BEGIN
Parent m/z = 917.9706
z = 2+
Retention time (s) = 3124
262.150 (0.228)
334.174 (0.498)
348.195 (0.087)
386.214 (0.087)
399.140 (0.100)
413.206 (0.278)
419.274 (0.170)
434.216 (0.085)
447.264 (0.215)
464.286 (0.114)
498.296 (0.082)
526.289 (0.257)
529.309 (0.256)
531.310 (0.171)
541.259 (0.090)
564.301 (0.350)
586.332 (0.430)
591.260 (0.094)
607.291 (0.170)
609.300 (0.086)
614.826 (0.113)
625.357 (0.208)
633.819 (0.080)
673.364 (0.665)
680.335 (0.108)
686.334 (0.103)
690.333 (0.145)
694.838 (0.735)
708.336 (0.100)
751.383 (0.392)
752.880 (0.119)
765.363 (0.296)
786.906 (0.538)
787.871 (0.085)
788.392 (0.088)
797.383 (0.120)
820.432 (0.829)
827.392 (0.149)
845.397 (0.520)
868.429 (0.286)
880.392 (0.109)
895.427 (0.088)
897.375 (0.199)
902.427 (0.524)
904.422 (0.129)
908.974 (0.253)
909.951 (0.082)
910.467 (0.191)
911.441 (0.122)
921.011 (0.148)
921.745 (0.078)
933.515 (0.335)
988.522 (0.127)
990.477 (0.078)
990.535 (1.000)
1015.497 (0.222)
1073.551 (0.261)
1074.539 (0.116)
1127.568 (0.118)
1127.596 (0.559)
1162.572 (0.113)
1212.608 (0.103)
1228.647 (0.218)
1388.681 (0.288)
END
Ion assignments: y2 = 262.150; y5 = 529.309; y6 = 586.332; y7 = 673.364; y8 = 820.432; y9 = 933.515; y10 = 990.535; y11 = 1127.596; y11(2+) = 564.301; y12 = 1228.647; y12(2+) = 614.826; y13 = 1388.681; y13(2+) = 694.838; y14(2+) = 751.383; y15(2+) = 786.906; y16(2+) = 868.429; b3 = 334.174; b4 = 447.264; b5 = 607.291; b6 = 708.336; b7 = 845.397; b8 = 902.427; b9 = 1015.497; b10 = 1162.572; y13-NH3(2+) = 686.334; b6-H2O = 690.333; b7-H2O = 827.392; int YAI = 348.195
Possible sequences: {"VYAIC(cam)THGIFSGPAVSR": "99%"}
Modified residues: carbamidomethylation on C5
Monoisotopic mass: 1833.9196 Da
Precursor mass error: +3.8 ppm
Observed mass: 1833.927 Da
Order not shown by the fragments: P13-V15, S16-R17

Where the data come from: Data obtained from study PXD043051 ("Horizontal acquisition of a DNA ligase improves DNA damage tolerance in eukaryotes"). The material is from Adineta vaga. Experimental condition: material: whole animal soluble protein extract. Cleavage enzyme: trypsin. Measured on timsTOF Pro.